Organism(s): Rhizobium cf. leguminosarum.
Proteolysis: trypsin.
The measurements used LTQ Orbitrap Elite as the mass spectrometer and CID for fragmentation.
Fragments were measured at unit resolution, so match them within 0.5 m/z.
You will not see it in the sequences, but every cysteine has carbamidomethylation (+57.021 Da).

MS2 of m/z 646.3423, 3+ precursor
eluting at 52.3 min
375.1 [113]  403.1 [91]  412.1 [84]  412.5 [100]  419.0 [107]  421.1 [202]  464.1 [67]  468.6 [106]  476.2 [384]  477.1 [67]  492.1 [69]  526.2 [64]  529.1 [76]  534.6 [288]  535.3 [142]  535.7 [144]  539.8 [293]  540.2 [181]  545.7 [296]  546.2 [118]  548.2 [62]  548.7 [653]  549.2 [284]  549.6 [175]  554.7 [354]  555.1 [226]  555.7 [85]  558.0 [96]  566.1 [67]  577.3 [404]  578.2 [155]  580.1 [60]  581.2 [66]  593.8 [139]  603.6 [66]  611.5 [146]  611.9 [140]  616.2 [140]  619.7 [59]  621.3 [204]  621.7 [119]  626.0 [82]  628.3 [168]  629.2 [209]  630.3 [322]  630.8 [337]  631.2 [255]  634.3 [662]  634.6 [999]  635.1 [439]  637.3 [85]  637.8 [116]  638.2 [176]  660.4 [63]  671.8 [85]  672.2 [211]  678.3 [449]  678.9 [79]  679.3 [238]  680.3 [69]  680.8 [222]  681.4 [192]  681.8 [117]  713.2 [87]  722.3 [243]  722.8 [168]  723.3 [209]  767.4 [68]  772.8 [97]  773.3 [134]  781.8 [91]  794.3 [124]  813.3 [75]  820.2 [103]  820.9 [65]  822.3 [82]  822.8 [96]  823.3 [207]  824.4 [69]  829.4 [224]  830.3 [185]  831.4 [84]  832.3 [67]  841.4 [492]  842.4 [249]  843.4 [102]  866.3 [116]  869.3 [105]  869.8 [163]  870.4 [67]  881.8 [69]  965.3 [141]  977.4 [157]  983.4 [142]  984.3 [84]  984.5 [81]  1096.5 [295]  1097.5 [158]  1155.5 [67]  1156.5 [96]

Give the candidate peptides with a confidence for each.
* LSYGHVTAPGIYTTTVTR	very high, 99%

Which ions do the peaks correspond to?
y(3): 375.1
b(4)-H2O: 403.1
y(4): 476.2
y(4) M+1: 477.1
b(10)^2: 492.1
b(11)^2: 548.7
y(10)^2: 554.7
y(5): 577.3
y(5) M+1: 578.2
b(12)^2: 630.8
y(6): 678.3
b(13)^2: 680.8
b(15)^2: 781.8
b(8): 829.4
y(7): 841.4
y(7) M+1: 842.4
b(17)^2: 881.8
b(10): 983.4
b(10) M+1: 984.3
b(11): 1096.5
b(11) M+1: 1097.5